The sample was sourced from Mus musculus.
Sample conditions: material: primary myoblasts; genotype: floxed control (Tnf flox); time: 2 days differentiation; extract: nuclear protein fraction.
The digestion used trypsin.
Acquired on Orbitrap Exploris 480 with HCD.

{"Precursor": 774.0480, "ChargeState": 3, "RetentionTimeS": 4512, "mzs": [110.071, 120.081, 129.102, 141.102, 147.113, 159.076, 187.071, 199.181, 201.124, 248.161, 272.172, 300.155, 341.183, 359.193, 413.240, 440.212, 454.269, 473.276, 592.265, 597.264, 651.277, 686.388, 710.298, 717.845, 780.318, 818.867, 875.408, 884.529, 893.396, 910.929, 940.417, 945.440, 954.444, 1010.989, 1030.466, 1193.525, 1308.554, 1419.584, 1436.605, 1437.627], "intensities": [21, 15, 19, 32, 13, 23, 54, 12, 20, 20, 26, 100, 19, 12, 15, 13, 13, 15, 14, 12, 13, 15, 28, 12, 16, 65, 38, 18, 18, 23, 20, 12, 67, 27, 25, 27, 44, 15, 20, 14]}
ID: DALLSALSIQN(+0.98)YHLEC(+57.02)NETK (0.99)
Modified residues: deamidation on N11 and carbamidomethylation on C16
Theoretical neutral mass: 2319.1053 Da
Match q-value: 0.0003
Protein: Spectrin beta chain, non-erythrocytic 1 (Sptbn1, Q62261)
Taxon: Mus musculus
Measured neutral mass: 2319.122 Da
Stretches of unproven order: D1-A2, S8-I9, C16-E18
Fragment assignments: H immonium at 110.071 | y1-H2O at 129.102 | y1 at 147.113 | a2 at 159.076 | b2 at 187.071 | internal LS at 201.124 | y2 at 248.161 | b3 at 300.155 | y3-H2O at 359.193 | b4 at 413.240 | y9++ at 597.264 | y5 at 651.277 | y11-NH3++ at 710.298 | y6 at 780.318 | y13++ at 818.867 | y14++ at 875.408 | y7 at 893.396 | y15++ at 910.929 | y16-H2O++ at 945.440 | y16++ at 954.444 | y17++ at 1010.989 | y8 at 1030.466 | y9 at 1193.525 | y10 at 1308.554 | y11-NH3 at 1419.584 | y11 at 1436.605